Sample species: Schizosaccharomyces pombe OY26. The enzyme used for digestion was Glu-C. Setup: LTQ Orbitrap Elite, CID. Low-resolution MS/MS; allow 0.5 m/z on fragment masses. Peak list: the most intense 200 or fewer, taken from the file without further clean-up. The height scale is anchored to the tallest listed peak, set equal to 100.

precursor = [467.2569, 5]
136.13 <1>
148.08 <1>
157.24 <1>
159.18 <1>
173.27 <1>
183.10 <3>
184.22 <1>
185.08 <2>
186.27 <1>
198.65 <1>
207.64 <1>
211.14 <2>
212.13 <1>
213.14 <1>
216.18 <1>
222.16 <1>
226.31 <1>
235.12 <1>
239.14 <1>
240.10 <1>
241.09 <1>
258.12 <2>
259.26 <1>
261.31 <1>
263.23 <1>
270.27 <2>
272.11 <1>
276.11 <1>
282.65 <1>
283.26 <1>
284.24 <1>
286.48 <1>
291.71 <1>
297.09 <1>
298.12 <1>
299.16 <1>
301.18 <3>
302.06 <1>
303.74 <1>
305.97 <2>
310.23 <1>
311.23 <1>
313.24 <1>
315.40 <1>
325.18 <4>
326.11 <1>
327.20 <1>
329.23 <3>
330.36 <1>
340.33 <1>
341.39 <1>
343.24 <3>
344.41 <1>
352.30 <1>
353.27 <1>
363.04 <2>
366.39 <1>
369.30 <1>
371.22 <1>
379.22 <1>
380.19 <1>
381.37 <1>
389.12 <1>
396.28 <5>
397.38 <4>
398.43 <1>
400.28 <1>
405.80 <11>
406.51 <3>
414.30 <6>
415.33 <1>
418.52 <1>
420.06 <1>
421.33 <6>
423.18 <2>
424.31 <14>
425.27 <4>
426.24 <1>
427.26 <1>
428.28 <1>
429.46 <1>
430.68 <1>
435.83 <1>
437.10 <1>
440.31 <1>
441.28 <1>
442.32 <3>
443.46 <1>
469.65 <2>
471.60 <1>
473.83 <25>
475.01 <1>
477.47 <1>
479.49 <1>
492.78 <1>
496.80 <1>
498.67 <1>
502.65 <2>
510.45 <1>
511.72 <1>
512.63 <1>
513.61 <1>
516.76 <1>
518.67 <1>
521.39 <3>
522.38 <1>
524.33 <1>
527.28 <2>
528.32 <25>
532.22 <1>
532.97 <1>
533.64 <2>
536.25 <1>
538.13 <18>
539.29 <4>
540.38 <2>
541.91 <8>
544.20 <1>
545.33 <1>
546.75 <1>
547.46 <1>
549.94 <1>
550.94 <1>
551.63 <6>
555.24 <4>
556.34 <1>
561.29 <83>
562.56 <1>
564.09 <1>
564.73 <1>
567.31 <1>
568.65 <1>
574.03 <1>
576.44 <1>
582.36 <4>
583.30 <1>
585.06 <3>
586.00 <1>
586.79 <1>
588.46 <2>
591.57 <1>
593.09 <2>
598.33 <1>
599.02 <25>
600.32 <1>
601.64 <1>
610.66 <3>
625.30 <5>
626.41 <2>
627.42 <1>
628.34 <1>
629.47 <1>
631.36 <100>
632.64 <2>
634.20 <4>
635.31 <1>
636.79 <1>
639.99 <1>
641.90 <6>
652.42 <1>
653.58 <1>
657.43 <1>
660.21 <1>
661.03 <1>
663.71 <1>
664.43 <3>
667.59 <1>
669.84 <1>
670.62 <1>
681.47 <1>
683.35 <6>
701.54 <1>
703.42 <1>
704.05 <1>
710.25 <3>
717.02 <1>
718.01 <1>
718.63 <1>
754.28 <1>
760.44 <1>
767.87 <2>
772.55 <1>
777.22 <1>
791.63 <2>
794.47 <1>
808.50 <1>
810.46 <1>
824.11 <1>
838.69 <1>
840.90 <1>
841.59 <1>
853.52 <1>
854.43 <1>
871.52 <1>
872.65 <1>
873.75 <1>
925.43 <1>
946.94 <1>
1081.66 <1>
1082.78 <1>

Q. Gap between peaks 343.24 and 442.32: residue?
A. The match is valine (V): gap 99.08, residue mass 99.07.

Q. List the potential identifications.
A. LATGVPIVYHLDKDGKYVSKE - 99%

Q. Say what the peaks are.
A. 325.18 b4-18, 343.24 b4, 405.80 y7^2+, 414.30 a5, 424.31 b5-18, 425.27 b5-18 isotope, 442.32 b5, 443.46 b5 isotope, 473.83 y12^3+, 528.32 y13^3+, 561.29 y14^3+, 585.06 y10^2+, 599.02 y15^3+, 625.30 y5, 626.41 y5 isotope, 631.36 y16^3+ or b12-18^2+

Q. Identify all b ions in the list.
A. b4 and b5.

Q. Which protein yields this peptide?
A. Phosphoglycerate mutase (gpm1, P36623), residues 187 to 207.

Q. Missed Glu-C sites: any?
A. Missed sites: 0.

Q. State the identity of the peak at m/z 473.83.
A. m/z 473.83 represents y12^3+, namely the last 12 residues (HLDKDGKYVSKE), charge 3+.